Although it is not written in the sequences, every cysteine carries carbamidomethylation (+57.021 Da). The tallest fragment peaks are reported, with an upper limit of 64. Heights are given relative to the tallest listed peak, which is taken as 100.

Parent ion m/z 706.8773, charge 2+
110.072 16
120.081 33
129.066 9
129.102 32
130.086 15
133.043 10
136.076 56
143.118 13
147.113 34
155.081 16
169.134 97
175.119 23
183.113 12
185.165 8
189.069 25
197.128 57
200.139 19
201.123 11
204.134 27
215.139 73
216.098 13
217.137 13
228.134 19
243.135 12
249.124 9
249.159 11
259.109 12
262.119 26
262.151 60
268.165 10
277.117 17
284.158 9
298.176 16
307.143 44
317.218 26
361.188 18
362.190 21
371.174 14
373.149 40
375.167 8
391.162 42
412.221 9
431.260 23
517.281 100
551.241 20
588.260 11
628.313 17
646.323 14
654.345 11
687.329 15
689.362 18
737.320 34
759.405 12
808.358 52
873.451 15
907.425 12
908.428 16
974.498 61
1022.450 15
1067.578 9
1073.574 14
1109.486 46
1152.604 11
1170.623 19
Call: EIPVTNLEPICK (confidence 99%)
PTMs: only the fixed ones
Calculated mass: 1411.7381 Da
Mass error: +1.4 ppm
Bonds covered: 9 of 11
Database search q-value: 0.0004
What each peak is: {"y1-H2O": 129.102, "y1-NH3": 130.086, "imm C(cam)": 133.043, "y1": 147.113, "a2": 215.139, "b2": 243.135, "internal PVT": 298.176, "y2": 307.143, "internal PIC": 371.174, "internal PVTN": 412.221, "y4": 517.281, "y5-H2O": 628.313, "y5": 646.323, "b6": 654.345, "y6": 759.405, "y7": 873.451, "y8": 974.498, "y9": 1073.574, "y10-H2O": 1152.604, "y10": 1170.623}

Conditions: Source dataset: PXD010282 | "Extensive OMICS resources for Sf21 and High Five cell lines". Species in the dataset: Spodoptera frugiperda and Trichoplusia ni. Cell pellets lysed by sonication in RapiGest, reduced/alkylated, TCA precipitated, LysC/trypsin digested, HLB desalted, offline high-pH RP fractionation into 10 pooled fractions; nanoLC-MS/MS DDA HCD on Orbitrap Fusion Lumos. Recorded for this sample: strain: Sf21; material: cells; extract: tryptic peptides, high pH reversed-phase prefractionated; method: MaxQuant Andromeda peak list, HCD FTMS. The peptides result from digestion with trypsin. Fragments with a clear isotope pattern were recalculated as singly charged ions.